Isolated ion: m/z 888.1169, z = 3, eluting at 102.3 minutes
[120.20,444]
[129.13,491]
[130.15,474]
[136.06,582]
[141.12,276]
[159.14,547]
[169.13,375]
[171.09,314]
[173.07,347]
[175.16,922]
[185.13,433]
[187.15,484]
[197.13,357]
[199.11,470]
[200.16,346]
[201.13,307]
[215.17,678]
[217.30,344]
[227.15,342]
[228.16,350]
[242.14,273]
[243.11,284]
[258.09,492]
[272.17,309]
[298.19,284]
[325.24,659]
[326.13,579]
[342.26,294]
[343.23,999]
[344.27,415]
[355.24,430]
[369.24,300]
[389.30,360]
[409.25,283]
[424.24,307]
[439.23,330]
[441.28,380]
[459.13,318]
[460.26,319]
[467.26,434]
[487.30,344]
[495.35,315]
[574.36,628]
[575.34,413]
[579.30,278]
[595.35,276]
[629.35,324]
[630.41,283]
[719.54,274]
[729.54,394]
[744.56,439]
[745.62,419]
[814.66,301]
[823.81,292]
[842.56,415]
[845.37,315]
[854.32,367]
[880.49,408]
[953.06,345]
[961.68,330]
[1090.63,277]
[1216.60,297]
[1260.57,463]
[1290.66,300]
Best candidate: GLATIGEQAGPAEGLAFDGYGIGGALEK
Confidence: 0.90
PTMs: none | Monoisotopic mass: 2661.3286 Da | Error: +0.1 ppm | Backbone bonds with an ion: 7 of 27 | Protein: Queuine tRNA-ribosyltransferase (tgt, A0R5U3) | Position in protein: 237-264 | Protein's organism: Mycolicibacterium smegmatis | Precursor neutral mass: 2661.329 Da
Matched peaks: 120.20 imm(F), 129.13 y1-H2O, 136.06 imm(Y), 171.09 b2, 242.14 b3, 343.23 b4, 389.30 y3, 460.26 y4, 574.36 y6, 744.56 y8

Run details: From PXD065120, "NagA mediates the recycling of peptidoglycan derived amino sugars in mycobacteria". The sample was obtained from Mycolicibacterium smegmatis. The sample: material: whole cells; medium: Middlebrook 7H9; time: mid-exponential phase (OD600 0.8); genotype: nagA deletion mutant. Proteolysis: trypsin. Spectrometer: Orbitrap Fusion. Low-resolution MS/MS; allow 0.5 m/z on fragment masses.